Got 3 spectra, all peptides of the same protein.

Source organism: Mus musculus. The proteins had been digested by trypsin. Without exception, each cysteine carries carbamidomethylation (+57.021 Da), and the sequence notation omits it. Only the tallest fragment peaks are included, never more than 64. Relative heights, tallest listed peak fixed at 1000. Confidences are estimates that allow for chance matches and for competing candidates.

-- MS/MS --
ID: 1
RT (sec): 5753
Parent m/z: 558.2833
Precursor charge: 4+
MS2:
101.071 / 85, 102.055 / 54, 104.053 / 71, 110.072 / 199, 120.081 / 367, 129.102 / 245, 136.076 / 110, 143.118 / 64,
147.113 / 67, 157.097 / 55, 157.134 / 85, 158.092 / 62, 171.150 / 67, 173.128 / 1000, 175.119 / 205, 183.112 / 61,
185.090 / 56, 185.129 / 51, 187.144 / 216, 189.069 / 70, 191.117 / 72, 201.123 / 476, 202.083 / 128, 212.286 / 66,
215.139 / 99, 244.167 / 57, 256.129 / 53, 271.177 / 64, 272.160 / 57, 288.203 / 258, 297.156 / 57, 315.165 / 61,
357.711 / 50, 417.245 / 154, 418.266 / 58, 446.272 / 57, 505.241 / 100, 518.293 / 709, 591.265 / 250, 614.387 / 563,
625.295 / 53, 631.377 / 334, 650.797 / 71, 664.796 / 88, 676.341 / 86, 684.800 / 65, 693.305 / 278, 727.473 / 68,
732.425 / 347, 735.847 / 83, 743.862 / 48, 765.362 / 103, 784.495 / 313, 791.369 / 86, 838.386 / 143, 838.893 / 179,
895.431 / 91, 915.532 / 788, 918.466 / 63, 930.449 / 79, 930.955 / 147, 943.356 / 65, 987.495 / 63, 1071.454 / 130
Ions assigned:
175.119	y1 +R
288.203	y2 +L
417.245	y3 +E
518.293	y4 +T
631.377	y5 +L
732.425	y6 +T
202.083	b2 +NS
315.165	b3 +L
505.241	b9++
591.265	b11++ +GD
664.796	b12++ +F
693.305	b13++ +G
158.092	y1-NH3
271.177	y2-NH3
357.711	y6-H2O++
297.156	b3-H2O
684.800	b13-NH3++
791.369	b15-H2O++
272.160	int GIT
102.055	Imm-E
110.072	Imm-H
120.081	Imm-F
Leading candidate: NSLKEANHDGDFGITLTELR
Conf.: 99%

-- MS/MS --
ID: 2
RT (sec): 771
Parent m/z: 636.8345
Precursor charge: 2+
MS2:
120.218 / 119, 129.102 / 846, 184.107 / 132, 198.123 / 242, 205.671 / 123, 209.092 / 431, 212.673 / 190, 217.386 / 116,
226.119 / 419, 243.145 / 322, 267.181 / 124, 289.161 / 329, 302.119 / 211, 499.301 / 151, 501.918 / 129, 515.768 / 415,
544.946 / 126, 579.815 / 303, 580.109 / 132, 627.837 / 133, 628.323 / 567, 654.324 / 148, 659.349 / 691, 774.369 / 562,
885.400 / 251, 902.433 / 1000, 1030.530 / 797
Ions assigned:
289.161	y2 +NR
659.349	y6
774.369	y7 +D
902.433	y8 +Q
1030.530	y9 +K
515.768	y9++
579.815	y10++ +K
243.145	b2 +NK
499.301	b4 +KQ
885.400	y8-NH3
226.119	b2-NH3
654.324	b6-NH3
627.837	parent-H2O++
628.323	parent-NH3++
Leading candidate: NKKQDGAIENR
Conf.: 99%

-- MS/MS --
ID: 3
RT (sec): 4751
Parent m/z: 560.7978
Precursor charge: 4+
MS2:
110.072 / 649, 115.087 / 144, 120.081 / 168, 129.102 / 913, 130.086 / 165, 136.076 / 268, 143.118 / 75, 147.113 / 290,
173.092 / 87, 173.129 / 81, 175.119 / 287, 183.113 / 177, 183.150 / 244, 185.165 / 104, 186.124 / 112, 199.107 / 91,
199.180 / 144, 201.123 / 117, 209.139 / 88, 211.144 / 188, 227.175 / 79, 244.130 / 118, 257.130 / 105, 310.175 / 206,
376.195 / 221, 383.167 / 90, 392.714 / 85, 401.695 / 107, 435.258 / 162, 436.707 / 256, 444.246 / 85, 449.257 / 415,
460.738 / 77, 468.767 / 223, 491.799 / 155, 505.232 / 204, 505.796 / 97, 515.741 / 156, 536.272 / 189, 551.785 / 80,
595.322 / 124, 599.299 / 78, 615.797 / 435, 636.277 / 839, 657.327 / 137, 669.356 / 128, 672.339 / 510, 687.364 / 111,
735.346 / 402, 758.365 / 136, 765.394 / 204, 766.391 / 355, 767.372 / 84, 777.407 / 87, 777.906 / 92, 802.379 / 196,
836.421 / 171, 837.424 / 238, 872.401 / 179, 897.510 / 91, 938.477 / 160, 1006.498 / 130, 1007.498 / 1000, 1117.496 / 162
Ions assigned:
175.119	y1 +R
376.195	y4 +GSG
505.232	y5 +E
636.277	y6 +M
735.346	y7 +V
872.401	y8 +H
436.707	y8++
515.741	y10++ +GT
1117.496	y11 +S
615.797	y12++ +L
672.339	y13++ +L
777.407	y15++ +PL
444.246	b4
687.364	b6 +KD
392.714	b7++ +P
897.510	b8 +L
449.257	b8++
505.796	b9++ +L
199.107	b2-NH3
669.356	b6-H2O
173.129	int SL-CO
183.113	int SL-H2O
183.150	int PL-CO
199.180	int LL-CO
201.123	int SL
211.144	int PL
227.175	int LL
244.130	int DK
383.167	int SGTH
110.072	Imm-H
777.906	y15++ isotope
Leading candidate: KSLDKDPLLLSGTHVMEGSGR
Conf.: 99%

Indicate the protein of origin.
Plasma membrane calcium-transporting ATPase 1 (Atp2b1, G5E829).

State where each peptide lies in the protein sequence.
NSLKEANHDGDFGITLTELR (16-35), KSLDKDPLLLSGTHVMEGSGR (252-272), NKKQDGAIENR (310-320).

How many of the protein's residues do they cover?
4%, that is 52 of 1220 residues.